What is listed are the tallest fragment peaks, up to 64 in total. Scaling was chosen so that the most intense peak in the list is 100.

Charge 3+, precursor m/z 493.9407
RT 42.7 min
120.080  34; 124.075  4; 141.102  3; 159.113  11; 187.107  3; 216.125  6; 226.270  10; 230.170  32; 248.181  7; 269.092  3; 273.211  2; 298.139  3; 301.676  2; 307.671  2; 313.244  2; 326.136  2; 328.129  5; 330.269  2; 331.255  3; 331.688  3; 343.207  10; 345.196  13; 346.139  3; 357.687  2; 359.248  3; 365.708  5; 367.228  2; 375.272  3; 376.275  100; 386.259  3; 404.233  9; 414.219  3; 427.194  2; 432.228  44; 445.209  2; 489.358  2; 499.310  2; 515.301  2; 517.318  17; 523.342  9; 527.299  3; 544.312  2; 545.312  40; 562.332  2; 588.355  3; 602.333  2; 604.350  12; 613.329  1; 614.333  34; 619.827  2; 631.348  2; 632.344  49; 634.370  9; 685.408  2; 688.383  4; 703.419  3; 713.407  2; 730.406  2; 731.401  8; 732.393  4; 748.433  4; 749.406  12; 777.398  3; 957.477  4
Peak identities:
m/z 120.080: Imm-F
m/z 159.113: int SV-CO
m/z 187.107: int SV
m/z 230.170: whole tag
m/z 326.136: int VN[Ammonia-loss]E
m/z 345.196: b1
m/z 359.248: y1-NH3
m/z 376.275: y1
m/z 404.233: a2
m/z 414.219: b2-H2O
m/z 432.228: b2
m/z 517.318: a3
m/z 523.342: y2
m/z 527.299: b3-H2O
m/z 545.312: b3
m/z 604.350: a4
m/z 614.333: b4-H2O
m/z 632.344: b4
m/z 634.370: y3-H2O
m/z 713.407: b5-H2O
m/z 749.406: y4
m/z 957.477: b7
Call: [TMT6plex]-DSLSVN[Ammonia-loss]EFK[TMT6plex]
Probability correct: 0.75
Runners-up: other (0.25)

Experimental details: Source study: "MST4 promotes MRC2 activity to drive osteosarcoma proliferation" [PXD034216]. The biological source of the sample is Homo sapiens. Sample conditions: strain: SaOS-2; material: osteosarcoma cells; tmt mix: MST4 overexpression and empty vector control, three replicates each. Digest: trypsin. Spectra were recorded on Orbitrap Fusion using HCD fragmentation.